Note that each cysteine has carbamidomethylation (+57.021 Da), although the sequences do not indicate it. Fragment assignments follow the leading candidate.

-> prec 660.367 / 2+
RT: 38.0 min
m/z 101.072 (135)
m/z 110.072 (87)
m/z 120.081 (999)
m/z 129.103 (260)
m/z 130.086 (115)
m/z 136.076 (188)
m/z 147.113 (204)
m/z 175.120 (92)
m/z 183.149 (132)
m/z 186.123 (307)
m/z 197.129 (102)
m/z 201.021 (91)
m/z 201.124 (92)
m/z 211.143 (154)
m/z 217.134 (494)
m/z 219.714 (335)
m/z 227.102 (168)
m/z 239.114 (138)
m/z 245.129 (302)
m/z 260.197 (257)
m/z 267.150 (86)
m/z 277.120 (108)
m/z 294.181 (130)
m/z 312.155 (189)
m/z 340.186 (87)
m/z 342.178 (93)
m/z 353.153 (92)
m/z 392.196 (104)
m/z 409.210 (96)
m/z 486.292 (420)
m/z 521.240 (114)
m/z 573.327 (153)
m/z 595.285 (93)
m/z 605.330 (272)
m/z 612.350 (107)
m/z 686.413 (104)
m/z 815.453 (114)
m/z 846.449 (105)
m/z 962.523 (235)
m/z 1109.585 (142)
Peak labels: 120.081: Imm-F, 129.103: y1-H2O, 130.086: y1-NH3, 147.113: y1, 183.149: a2, 201.124: int(LS), 211.143: b2, 217.134: int(PF-CO), 227.102: int(PE), 245.129: int(PF), 260.197: y2, 277.120: int(FE), 340.186: int(PEL), 392.196: int(PFF), 486.292: y4, 521.240: int(PFFE), 573.327: y5, 686.413: y6, 815.453: y7, 962.523: y8, 1109.585: y9
Proposed peptide: IPFFELSPELK
Confidence: confident, 99%
Modifications: none; Theoretical neutral mass: 1318.7173 Da; Bond coverage: 8 of 10; Protein match: SWIB/MDM2 domain-containing protein (PF3D7_0611400, C6KSV9); Protein positions: 259-269; Neutral mass: 1318.719 Da; Residues the ladder does not order: I1-P2, P8-E9

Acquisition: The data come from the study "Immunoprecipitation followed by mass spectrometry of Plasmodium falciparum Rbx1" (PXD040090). Derived from Plasmodium falciparum 3D7. Sample conditions: genotype: episomal PfRbx1-myc expression; treatment: Myc-Trap immunoprecipitation; extract: anti-Myc immunoprecipitate eluate. The enzyme used for digestion was trypsin. Note that the data were acquired on Q Exactive HF with HCD fragmentation.